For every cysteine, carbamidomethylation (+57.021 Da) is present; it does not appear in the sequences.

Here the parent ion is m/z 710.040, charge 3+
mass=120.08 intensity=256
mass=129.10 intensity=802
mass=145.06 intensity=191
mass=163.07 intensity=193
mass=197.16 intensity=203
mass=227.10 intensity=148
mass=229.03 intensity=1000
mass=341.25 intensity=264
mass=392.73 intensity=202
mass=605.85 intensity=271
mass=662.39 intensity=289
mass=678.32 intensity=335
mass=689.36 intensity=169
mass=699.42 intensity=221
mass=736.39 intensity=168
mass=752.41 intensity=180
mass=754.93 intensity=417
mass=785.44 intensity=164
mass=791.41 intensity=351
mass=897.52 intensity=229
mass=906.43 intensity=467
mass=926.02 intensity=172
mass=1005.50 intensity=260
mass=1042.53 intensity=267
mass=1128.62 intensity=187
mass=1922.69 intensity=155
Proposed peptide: KRTPMGLLLEALGQEQEAGS
Confidence in the match: 0.90
Intensity explained: 24% | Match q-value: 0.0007 | Protein: PRA1 family protein 2 (PRAF2, O60831) | Protein positions: 159-178 | Residues the ladder does not order: K1-L7, L9-A11, G13-Q14, E15-A18, G19-S20
Annotation: 145.06 = y2-18; 163.07 = y2; 392.73 = b7(2+); 605.85 = b11(2+); 662.39 = b12(2+); 754.93 = b14(2+); 897.52 = b8

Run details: The material is from Homo sapiens. Sample conditions: material: frontal cortex; clinical group: Alzheimer's disease. Digestion enzyme: Lys-N. Mass spectrometer: Orbitrap Eclipse. Fragmentation method: HCD.